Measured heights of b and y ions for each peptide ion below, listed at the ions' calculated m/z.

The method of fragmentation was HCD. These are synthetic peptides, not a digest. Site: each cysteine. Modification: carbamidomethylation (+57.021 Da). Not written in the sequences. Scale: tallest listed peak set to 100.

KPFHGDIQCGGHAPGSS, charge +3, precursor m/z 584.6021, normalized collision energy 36
106.050/85% <y1>
193.082/39% <y2>
226.155/17% <b2>
250.103/4% <y3>
255.645/7% <b4^2>
278.130/1% <y6^2>
284.156/2% <b5^2>
335.151/1% <y8^2>
341.669/76% <b6^2>
347.156/100% <y4>
373.223/13% <b3>
398.211/37% <b7^2>
415.167/8% <y9^2>
418.193/26% <y5>
462.240/48% <b8^2>
479.196/4% <y10^2>
510.282/22% <b4>
542.256/10% <b9^2>
555.252/14% <y6>
567.304/4% <b5>
570.766/2% <b10^2>
599.277/6% <b11^2>
612.274/6% <y7>
667.807/59% <b12^2>
669.295/29% <y8>
682.331/62% <b6>
703.325/44% <b13^2>
751.852/4% <b14^2>
763.826/3% <y15^2>
780.362/22% <b15^2>
795.415/54% <b7>
823.878/6% <b16^2>
829.326/37% <y9>
923.473/17% <b8>
957.384/3% <y10>
1083.504/2% <b9>
1197.547/6% <b11>

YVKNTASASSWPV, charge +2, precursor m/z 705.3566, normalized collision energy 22
215.139/100% <y2>
263.139/2% <b2>
401.218/6% <y3>
488.250/1% <y4>
575.282/4% <y5>
598.291/4% <b11^2>
606.325/2% <b5>
646.320/2% <y6>
646.817/3% <b12^2>
677.362/4% <b6>
733.352/2% <y7>
764.394/2% <b7>
835.431/4% <b8>
922.463/3% <b9>
1009.495/7% <b10>
1147.574/3% <y11>
1195.574/46% <b11>

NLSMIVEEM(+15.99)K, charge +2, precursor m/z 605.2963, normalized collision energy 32
147.113/11% <y1>
228.134/75% <b2>
294.148/24% <y2>
315.166/19% <b3>
423.191/13% <y3>
446.207/3% <b4>
552.233/28% <y4>
651.302/55% <y5>
764.386/42% <y6>
895.426/33% <y7>
982.458/100% <y8>
1095.542/3% <y9>

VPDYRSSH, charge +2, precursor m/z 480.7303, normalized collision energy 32
156.077/14% <y1>
197.128/2% <b2>
243.109/1% <y2>
325.156/25% <y5^2>
382.670/3% <y6^2>
431.196/100% <y7^2>
486.242/3% <y4>
649.305/28% <y5>
764.332/30% <y6>
805.384/2% <b7>
861.385/23% <y7>

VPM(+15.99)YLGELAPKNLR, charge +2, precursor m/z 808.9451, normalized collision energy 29
175.119/5% <y1>
197.128/6% <b2>
288.203/2% <y2>
344.164/8% <b3>
402.246/3% <y3>
499.293/1% <y9^2>
507.227/13% <b4>
555.835/3% <y10^2>
620.311/15% <b5>
627.394/41% <y5>
637.367/7% <y11^2>
677.333/3% <b6>
698.431/26% <y6>
710.884/15% <y12^2>
759.411/100% <y13^2>
806.375/5% <b7>
811.515/20% <y7>
919.459/5% <b8>
940.557/10% <y8>
990.496/6% <b9>
997.579/60% <y9>
1110.663/22% <y10>
1273.726/17% <y11>
1420.762/6% <y12>

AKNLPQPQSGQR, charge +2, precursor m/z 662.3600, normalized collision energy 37
175.119/3% <y1>
200.139/22% <b2>
314.182/13% <b3>
360.199/2% <y3>
427.266/8% <b4>
447.231/2% <y4>
449.230/2% <y8^2>
626.841/1% <y11^2>
672.342/25% <y6>
800.401/4% <y7>
897.454/100% <y8>
1010.538/12% <y9>
1124.581/14% <y10>

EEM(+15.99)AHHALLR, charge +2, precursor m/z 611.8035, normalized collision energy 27
175.119/45% <y1>
259.092/20% <b2>
373.725/29% <y6^2>
401.287/20% <y3>
472.324/45% <y4>
482.761/68% <y8^2>
547.282/32% <y9^2>
609.383/100% <y5>
614.224/20% <b5>
746.442/36% <y6>
751.283/20% <b6>
817.479/20% <y7>
935.404/21% <b8>

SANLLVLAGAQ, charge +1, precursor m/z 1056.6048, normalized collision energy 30
147.076/24% <y1>
218.114/9% <y2>
273.119/58% <b3>
275.135/16% <y3>
346.172/17% <y4>
386.203/84% <b4>
459.256/21% <y5>
499.287/100% <b5>
598.356/86% <b6>
711.440/24% <b7>
782.477/13% <b8>

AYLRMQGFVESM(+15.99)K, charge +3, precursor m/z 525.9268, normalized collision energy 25
235.108/15% <b2>
294.148/1% <y2>
305.149/5% <y5^2>
378.683/2% <y6^2>
381.180/5% <y3>
382.200/3% <b6^2>
410.710/2% <b7^2>
484.245/4% <b8^2>
504.293/2% <b4>
510.223/18% <y4>
609.291/21% <y5>
614.794/13% <y10^2>
635.333/2% <b5>
671.336/100% <y11^2>
752.868/15% <y12^2>
756.360/3% <y6>
763.392/4% <b6>
813.381/9% <y7>
820.413/11% <b7>
967.482/9% <b8>

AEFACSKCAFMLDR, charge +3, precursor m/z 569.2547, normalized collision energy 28
175.119/8% <y1>
201.087/32% <b2>
290.146/4% <y2>
348.155/7% <b3>
403.230/15% <y3>
419.193/2% <b4>
477.694/1% <b8^2>
513.213/1% <b9^2>
534.270/23% <y4>
564.270/14% <y9^2>
644.286/37% <y10^2>
679.804/43% <y11^2>
681.339/15% <y5>
752.376/9% <y6>
753.339/100% <y12^2>
794.350/2% <b7>
817.860/6% <y13^2>
912.407/13% <y7>
1025.418/5% <b9>
1040.502/4% <y8>
1127.534/4% <y9>

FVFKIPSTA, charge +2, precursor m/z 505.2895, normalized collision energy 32
191.103/21% <y2>
247.144/33% <b2>
278.135/6% <y3>
375.187/100% <y4>
394.213/3% <b3>
522.307/6% <b4>
616.366/10% <y6>
635.392/21% <b5>
763.435/54% <y7>
819.476/4% <b7>
862.503/5% <y8>
920.524/3% <b8>

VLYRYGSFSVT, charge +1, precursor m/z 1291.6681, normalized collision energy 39
213.160/100% <b2>
219.134/4% <y2>
376.223/16% <b3>
532.324/60% <b4>
695.388/5% <b5>
839.441/5% <b7>
916.452/6% <y8>
986.509/3% <b8>
1073.542/12% <b9>
1079.516/4% <y9>
1172.610/9% <b10>